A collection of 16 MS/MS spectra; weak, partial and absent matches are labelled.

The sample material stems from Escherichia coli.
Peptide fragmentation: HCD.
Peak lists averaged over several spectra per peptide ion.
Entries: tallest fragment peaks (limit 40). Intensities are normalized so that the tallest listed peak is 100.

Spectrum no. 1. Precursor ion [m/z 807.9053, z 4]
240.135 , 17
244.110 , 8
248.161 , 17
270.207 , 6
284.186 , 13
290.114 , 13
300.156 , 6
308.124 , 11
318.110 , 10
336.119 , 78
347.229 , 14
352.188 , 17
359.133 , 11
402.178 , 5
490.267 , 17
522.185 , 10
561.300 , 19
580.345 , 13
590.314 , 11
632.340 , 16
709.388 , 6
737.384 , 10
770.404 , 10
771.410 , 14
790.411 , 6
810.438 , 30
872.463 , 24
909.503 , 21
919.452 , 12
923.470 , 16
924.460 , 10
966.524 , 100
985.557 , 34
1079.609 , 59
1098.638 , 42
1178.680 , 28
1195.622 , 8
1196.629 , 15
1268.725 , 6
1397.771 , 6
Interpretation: DGYADGWAQAGTARALLN(deam)SMVIGVTEGFTKK
Match probability: 90%
Mods: deamidation on N18
Order taken from the database: D1-Y3, A4-D5, G6-M20, G27-K31
Assignments: 244.110 GW internal, 308.124 a(3), 318.110 b(3)-H2O, 336.119 b(3), 359.133 DGW internal, 522.185 b(5), 580.345 y(5), 709.388 y(6), 810.438 y(7), 909.503 y(8), 966.524 y(9), 1079.609 y(10), 1178.680 y(11)

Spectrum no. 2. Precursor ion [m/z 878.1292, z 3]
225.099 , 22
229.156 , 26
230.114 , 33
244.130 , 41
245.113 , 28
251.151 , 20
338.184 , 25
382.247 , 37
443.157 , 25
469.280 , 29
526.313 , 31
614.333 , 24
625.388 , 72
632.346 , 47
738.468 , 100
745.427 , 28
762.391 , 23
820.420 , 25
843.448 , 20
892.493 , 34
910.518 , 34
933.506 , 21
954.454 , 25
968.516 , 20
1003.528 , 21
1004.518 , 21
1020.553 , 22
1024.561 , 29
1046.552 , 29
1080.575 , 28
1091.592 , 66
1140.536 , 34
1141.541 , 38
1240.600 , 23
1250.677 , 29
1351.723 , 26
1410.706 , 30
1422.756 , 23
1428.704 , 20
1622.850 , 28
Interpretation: ARANIVIGDNTTDSIAQFIYSHLI
Match probability: 99%
Mods: none
Order taken from the database: A1-I5, G8-D9, T11-S14, H22-I24
Assignments: 225.099 SH internal, 251.151 HL internal, 338.184 SHL internal, 382.247 y(3), 469.280 y(4), 526.313 b(5), 614.333 y(5)-H2O, 625.388 b(6), 632.346 y(5), 738.468 b(7), 745.427 y(6), 762.391 b(15)-H2O++, 892.493 y(7), 910.518 b(9), 1003.528 y(8)-NH3, 1004.518 y(18)++, 1020.553 y(8), 1024.561 b(10), 1091.592 y(9), 1410.706 b(14)-H2O, 1428.704 b(14)

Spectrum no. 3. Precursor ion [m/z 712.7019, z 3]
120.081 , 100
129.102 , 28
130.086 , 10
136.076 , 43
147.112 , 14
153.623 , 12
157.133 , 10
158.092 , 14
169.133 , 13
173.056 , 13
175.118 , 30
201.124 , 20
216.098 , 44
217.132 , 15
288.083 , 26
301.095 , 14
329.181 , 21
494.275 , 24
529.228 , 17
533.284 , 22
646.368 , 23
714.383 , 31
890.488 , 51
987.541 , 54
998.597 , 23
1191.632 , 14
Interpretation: DGDIGAVFGIGFPPFLGGPFR
Match probability: 90%
Mods: none
Order taken from the database: D1-G2, I4-A6, V7-I10, G11-F12, P14-F15, G17-F20
Assignments: 120.081 Imm-F, 158.092 y(1)-NH3, 173.056 b(2), 175.118 y(1), 288.083 b(3), 494.275 y(9)++, 529.228 b(6), 533.284 y(5), 646.368 y(6), 890.488 y(8), 987.541 y(9), 1191.632 y(11)

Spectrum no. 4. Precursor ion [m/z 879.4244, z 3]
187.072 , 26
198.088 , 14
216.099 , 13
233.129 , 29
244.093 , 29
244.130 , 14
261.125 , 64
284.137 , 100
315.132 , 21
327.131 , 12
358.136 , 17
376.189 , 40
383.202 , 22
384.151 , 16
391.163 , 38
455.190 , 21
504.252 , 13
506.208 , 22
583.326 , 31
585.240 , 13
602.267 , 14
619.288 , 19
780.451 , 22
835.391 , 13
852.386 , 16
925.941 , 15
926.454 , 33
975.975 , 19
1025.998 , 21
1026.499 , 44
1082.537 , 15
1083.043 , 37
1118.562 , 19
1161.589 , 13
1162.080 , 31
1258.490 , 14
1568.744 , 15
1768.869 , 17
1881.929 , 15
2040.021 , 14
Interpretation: DAQSALTVSETTFGRDFNEALVHQ
Match probability: 90%
Mods: none
Order taken from the database: D1-A2, S4-A5, T7-V8, S9-L21, H23-Q24
Assignments: 187.072 b(2), 284.137 y(2), 315.132 b(3), 383.202 y(3), 384.151 b(4)-H2O, 391.163 FNE internal, 455.190 b(5)-H2O, 925.941 y(16)++, 926.454 y(16)++ iso1, 1025.998 y(18)++, 1026.499 y(18)++ iso1, 1082.537 y(19)++, 1083.043 y(19)++ iso1

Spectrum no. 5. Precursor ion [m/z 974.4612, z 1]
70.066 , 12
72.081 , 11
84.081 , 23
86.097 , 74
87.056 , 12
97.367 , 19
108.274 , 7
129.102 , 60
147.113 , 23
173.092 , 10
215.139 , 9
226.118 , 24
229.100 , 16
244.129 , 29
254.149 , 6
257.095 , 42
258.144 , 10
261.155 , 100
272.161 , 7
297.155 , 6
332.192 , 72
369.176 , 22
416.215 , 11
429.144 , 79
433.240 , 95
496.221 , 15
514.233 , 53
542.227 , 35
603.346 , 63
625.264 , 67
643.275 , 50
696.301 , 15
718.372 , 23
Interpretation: C(pyrocam)IN(deam)GITANK
Match probability: 99%
Mods: cyclised carbamidomethylation on C1 and deamidation on N3
Order taken from the database: C1-I2
Assignments: 84.081 Imm-K-NH3, 86.097 Imm-L/I, 87.056 Imm-N, 129.102 y(1)-H2O, 147.113 y(1), 173.092 TA internal, 215.139 IT internal, 229.100 a(2), 254.149 GIT-H2O internal, 257.095 b(2), 261.155 y(2), 272.161 GIT internal, 332.192 y(3), 416.215 y(4)-NH3, 429.144 b(4), 433.240 y(4), 514.233 a(5), 542.227 b(5), 603.346 y(6), 625.264 b(6)-H2O, 643.275 b(6), 696.301 b(7)-H2O, 718.372 y(7)

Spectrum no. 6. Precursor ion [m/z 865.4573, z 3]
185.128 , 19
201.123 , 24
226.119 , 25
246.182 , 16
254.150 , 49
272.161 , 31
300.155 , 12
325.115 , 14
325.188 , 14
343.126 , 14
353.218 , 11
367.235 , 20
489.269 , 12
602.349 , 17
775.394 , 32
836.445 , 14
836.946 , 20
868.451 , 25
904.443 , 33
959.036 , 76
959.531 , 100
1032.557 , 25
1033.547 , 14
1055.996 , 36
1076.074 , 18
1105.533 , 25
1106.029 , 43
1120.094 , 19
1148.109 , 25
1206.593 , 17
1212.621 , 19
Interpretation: AVEGSSFPQVALLVRGDHELNEVK
Match probability: 90%
Mods: none
Order taken from the database: A1-V2, G4-S5, P8-D17, H18-E19, N21-E22, V23-K24
Assignments: 246.182 y(2), 272.161 a(3), 300.155 b(3), 325.188 PQV internal, 489.269 y(4), 602.349 y(5), 868.451 y(7), 959.036 y(17)++, 959.531 y(17)++ iso1, 1032.557 y(18)++, 1076.074 y(19)++, 1148.109 y(21)++, 1212.621 y(22)++

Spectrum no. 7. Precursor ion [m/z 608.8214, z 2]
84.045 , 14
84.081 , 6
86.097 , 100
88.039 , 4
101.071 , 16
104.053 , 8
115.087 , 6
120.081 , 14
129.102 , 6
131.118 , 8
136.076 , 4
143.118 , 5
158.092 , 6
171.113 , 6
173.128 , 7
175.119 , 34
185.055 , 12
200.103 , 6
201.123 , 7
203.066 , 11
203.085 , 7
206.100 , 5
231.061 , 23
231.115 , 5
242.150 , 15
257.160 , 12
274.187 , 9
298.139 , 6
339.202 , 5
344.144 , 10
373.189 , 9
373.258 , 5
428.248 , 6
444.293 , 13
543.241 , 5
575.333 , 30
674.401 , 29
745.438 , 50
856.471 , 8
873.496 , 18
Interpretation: DDLQAVMAVVR
Match probability: 99%
Mods: none
Order taken from the database: none
Assignments: 84.045 Imm-Q-NH3, 86.097 Imm-L/I, 88.039 a(1), 101.071 Imm-Q, 104.053 Imm-M, 143.118 AV-CO internal, 158.092 y(1)-NH3, 171.113 AV internal, 175.119 y(1), 200.103 QA internal, 203.066 a(2), 203.085 MA internal, 231.061 b(2), 231.115 VM internal, 242.150 LQ internal, 257.160 y(2)-NH3, 274.187 y(2), 344.144 b(3), 373.189 AVMA internal, 373.258 y(3), 444.293 y(4), 543.241 b(5), 575.333 y(5), 674.401 y(6), 745.438 y(7), 856.471 y(8)-NH3, 873.496 y(8)

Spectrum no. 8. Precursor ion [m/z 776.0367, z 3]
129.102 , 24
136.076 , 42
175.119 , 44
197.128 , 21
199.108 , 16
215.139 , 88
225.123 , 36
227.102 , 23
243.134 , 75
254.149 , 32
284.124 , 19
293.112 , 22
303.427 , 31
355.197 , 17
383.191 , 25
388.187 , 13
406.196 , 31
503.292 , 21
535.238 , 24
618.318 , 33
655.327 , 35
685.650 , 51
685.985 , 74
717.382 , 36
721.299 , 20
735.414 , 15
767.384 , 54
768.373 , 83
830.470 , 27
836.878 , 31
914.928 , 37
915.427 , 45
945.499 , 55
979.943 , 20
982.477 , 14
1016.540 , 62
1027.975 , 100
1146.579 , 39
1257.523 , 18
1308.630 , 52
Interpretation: ASIPEGVWTKC(cam)DSC(cam)GQVLYR
Match probability: 90%
Mods: carbamidomethylation on C11 and carbamidomethylation on C14
Order taken from the database: A1-I3, P4-E5, G6-V7, W8-K10, C11-D12, S13-C14, G15-Y19
Assignments: 136.076 Imm-Y, 175.119 y(1), 254.149 b(3)-H2O, 284.124 PEG internal, 383.191 PEGV internal, 685.650 y(17)+++, 685.985 y(17)+++ iso1, 735.414 y(6), 836.878 y(13)++, 914.928 y(15)++, 915.427 y(15)++ iso1, 982.477 y(8), 1027.975 y(17)++, 1257.523 y(10)

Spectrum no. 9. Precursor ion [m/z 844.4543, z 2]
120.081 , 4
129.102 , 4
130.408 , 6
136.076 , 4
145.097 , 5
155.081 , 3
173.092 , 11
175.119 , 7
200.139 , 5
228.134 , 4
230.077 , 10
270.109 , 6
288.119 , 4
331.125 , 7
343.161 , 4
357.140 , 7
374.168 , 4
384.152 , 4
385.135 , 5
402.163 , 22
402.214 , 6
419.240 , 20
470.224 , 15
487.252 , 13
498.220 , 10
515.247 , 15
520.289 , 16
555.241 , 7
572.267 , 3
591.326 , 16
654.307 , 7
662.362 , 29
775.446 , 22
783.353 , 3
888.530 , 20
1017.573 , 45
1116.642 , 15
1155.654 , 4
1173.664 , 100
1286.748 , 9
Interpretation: ATDNIGVELLAATPFR
Match probability: 99%
Mods: none
Order taken from the database: A1-T2, P14-F15
Assignments: 120.081 Imm-F, 145.097 a(2), 155.081 b(2)-H2O, 173.092 b(2), 175.119 y(1), 200.139 NI-CO internal, 228.134 NI internal, 230.077 DN internal, 270.109 b(3)-H2O, 288.119 b(3), 331.125 TDN internal, 343.161 DNI internal, 374.168 a(4), 384.152 b(4)-H2O, 385.135 b(4)-NH3, 402.163 b(4), 402.214 y(3)-NH3, 419.240 y(3), 487.252 a(5), 498.220 b(5)-NH3, 515.247 b(5), 520.289 y(4), 555.241 b(6)-NH3, 572.267 b(6), 591.326 y(5), 654.307 b(7)-NH3, 662.362 y(6), 775.446 y(7), 783.353 b(8)-NH3, 888.530 y(8), 1017.573 y(9), 1116.642 y(10), 1155.654 y(11)-H2O, 1173.664 y(11), 1286.748 y(12)

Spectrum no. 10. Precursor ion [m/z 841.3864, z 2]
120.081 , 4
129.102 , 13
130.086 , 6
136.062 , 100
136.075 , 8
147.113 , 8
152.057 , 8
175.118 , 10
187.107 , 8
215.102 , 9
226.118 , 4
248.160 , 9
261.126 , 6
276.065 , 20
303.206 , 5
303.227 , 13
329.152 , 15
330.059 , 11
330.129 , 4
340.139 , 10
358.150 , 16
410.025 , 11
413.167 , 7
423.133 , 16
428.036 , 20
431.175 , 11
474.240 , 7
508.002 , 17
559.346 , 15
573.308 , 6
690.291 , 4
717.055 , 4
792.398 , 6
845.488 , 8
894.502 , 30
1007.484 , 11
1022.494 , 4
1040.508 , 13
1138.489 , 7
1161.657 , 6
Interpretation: C(cam)DFVS(ph)VPTHPTITK
Match probability: 90%
Mods: carbamidomethylation on C1 and phosphorylation on S5
Order taken from the database: C1-D2, V4-V6, P7-H9, P10-I12
Assignments: 120.081 Imm-F, 129.102 y(1)-H2O, 130.086 y(1)-NH3, 147.113 y(1), 248.160 y(2), 276.065 b(2), 423.133 b(3), 559.346 y(5), 690.291 b(6)-H3PO4, 792.398 prec-H3PO4++, 894.502 y(8), 1161.657 y(11)-H3PO4

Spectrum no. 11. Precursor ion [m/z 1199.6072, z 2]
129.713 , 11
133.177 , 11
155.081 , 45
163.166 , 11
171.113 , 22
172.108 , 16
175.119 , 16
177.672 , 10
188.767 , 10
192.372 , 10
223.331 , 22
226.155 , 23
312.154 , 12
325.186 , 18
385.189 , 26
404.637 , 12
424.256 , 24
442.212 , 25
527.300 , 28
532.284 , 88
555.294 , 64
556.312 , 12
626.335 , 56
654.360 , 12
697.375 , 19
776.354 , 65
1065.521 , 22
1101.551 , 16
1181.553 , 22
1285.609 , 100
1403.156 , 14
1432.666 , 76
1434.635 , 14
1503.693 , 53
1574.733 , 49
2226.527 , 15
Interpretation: AVVPGVMGIAAFSPPLDEDGNSVR
Match probability: 90%
Mods: none
Order taken from the database: A1-V2, V3-G5, V6-M7, G8-I9, S13-D17, E18-D19, G20-V23
Assignments: 155.081 PG internal, 171.113 b(2), 175.119 y(1), 385.189 PGVM internal, 424.256 b(5), 442.212 PGVMG internal, 532.284 y(5), 555.294 PGVMGI internal, 654.360 b(7), 776.354 y(7), 1181.553 y(11)-NH3, 1285.609 y(12), 1432.666 y(13), 1503.693 y(14), 1574.733 y(15)

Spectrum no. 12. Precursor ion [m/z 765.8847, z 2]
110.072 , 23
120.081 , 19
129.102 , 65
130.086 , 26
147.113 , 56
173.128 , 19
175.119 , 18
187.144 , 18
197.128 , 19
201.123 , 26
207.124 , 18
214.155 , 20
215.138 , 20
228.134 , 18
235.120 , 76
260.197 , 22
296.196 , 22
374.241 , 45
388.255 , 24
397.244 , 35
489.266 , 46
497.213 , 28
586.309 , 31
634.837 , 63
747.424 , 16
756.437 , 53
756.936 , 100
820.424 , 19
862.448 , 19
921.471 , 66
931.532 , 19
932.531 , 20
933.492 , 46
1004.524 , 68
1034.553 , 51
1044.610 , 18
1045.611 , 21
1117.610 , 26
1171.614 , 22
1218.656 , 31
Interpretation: DFPHLTMSIN(deam)GGIK
Match probability: 99%
Mods: deamidation on N10
Order taken from the database: D1-F2, M7-I9
Assignments: 110.072 Imm-H, 120.081 Imm-F, 129.102 y(1)-H2O, 130.086 y(1)-NH3, 147.113 y(1), 228.134 GGI internal, 260.197 y(2), 374.241 y(4), 489.266 y(5), 497.213 b(4), 586.309 y(11)++, 634.837 y(12)++, 820.424 y(8), 921.471 y(9), 1034.553 y(10), 1171.614 y(11)

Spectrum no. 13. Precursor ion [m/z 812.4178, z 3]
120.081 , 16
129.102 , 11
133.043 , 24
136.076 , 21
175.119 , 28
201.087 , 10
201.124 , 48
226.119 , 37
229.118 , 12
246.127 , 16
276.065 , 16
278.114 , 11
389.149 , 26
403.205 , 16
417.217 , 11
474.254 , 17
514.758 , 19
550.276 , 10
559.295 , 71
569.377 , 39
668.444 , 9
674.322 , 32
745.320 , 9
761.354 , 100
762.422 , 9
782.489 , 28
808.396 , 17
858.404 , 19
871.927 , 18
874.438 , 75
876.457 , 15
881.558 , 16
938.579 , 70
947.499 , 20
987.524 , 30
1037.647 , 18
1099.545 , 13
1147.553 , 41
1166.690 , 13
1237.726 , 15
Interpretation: DIPQLFIYNALC(cam)IISDGVNNR
Match probability: 90%
Mods: carbamidomethylation on C12
Order taken from the database: D1-I2, P3-L11, G17-V18
Assignments: 120.081 Imm-F, 133.043 Imm-C(cam), 136.076 Imm-Y, 175.119 y(1), 201.124 a(2), 226.119 PQ internal, 229.118 b(2), 278.114 YN internal, 403.205 y(3), 559.295 y(5), 674.322 y(6), 761.354 y(7), 762.422 PQLFIY internal, 874.438 y(8), 987.524 y(9), 1147.553 y(10)

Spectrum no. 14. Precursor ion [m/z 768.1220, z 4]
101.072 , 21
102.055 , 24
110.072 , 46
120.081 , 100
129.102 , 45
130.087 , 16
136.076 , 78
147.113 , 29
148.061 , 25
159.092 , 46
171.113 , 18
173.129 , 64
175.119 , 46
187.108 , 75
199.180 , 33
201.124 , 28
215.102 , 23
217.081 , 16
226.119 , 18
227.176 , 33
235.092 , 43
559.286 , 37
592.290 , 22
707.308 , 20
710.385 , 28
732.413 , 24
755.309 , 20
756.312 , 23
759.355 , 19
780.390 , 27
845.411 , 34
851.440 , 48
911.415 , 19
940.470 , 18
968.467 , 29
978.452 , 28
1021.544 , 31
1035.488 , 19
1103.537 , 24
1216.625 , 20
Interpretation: DGKEQSHVYGINPQGELSWVNTAPEGTR
Match probability: 60%
Runners-up: anything else, probability 40%
Assignments: 101.072 Imm-Q, 102.055 Imm-E, 110.072 Imm-H, 136.076 Imm-Y, 159.092 Imm-W, 175.119 y(1), 559.286 y(5), 780.390 b(21)+++, 845.411 y(8)

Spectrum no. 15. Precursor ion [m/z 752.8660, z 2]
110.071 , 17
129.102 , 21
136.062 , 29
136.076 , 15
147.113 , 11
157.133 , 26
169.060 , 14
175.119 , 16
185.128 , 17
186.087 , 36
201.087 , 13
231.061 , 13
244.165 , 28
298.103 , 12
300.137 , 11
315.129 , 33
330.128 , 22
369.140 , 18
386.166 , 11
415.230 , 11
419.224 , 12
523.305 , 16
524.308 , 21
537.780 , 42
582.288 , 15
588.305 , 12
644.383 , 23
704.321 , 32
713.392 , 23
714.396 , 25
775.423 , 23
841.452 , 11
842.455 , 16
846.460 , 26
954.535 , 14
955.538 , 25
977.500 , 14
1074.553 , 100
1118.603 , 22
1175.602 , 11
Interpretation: DDVTPMAMGGNKLR
Match probability: 99%
Mods: none
Order taken from the database: G9-L13
Assignments: 175.119 y(1), 231.061 b(2), 300.137 PMA internal, 330.128 b(3), 537.780 y(10)++, 588.305 y(11)++, 644.383 y(6), 775.423 y(7), 846.460 y(8), 977.500 y(9), 1074.553 y(10), 1175.602 y(11)

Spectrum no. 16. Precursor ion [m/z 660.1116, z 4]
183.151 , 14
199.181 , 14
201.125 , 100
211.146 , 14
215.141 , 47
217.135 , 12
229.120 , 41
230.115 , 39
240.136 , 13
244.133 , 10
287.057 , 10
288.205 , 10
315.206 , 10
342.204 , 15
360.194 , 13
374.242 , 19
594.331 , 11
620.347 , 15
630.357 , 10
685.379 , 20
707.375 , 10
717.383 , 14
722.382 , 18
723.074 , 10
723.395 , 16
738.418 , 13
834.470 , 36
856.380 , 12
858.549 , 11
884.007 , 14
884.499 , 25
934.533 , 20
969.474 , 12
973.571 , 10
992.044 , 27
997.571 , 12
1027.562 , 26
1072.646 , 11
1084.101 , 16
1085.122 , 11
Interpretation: DILELADTVSELRPIKHAFDAGVK
Match probability: 90%
Mods: none
Order taken from the database: D1-I2, S10-H17, A18-D20, A21-K24
Assignments: 183.151 PI-CO internal, 201.125 a(2), 211.146 PI internal, 229.120 b(2), 342.204 b(3), 374.242 y(4), 685.379 y(19)+++, 707.375 y(7), 723.074 y(20)+++, 834.470 y(15)++, 884.007 y(16)++, 884.499 y(16)++ iso1, 934.533 y(17)++, 992.044 y(18)++, 1027.562 y(19)++, 1084.101 y(20)++